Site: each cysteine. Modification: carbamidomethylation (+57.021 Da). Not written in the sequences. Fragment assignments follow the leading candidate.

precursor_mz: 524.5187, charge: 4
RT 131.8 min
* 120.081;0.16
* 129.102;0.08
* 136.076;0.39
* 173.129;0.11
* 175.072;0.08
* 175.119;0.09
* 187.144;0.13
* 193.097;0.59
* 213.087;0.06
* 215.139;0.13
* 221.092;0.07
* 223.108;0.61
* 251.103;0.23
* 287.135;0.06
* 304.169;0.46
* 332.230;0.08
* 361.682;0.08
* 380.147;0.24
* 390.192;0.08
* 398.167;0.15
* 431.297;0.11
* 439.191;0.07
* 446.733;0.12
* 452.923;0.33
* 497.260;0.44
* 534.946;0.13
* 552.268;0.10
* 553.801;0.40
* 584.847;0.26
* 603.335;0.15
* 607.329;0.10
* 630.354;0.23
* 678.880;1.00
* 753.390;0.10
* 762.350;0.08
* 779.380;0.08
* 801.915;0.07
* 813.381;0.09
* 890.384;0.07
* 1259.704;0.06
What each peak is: [(175.12, "y1 +R"), (607.33, "y4 +ERF"), (304.17, "y4^2"), (361.68, "y5^2 +N[Deamidated]"), (779.38, "y6 +G"), (390.19, "y6^2"), (446.73, "y7^2 +I"), (497.26, "y8^2 +T"), (553.80, "y9^2 +I"), (603.34, "y10^2 +V"), (753.39, "y13^2 +DGQ"), (801.92, "y14^2 +P"), (534.95, "y14^3"), (251.10, "b2 +SY"), (380.15, "b3 +E"), (890.38, "b8"), (762.35, "y6-17"), (223.11, "a2"), (187.14, "IT-28 internal"), (213.09, "PD internal"), (215.14, "IT internal"), (398.17, "PDGQ internal"), (120.08, "imm(F)"), (136.08, "imm(Y)")]
Interpretation: SYELPDGQVITIGN[Deamidated]ERFR
Probability correct: 99%
Other contenders: nothing close
Modifications: deamidation on N14
Elemental formula: C92H143N25O31
Monoisotopic mass: 2094.0382 Da
Mass error: +3.6 ppm
Explained intensity: 58%
Precursor neutral mass: 2094.046 Da

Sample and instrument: Biological source: Homo sapiens. Sample details: material: prostate tissue, FFPE radical prostatectomy; extract: whole cell protein extract, FASP digest; method: super-SILAC spike-in, SAX fractionation, Q Exactive. Digest: trypsin. Note that fragmentation was by HCD.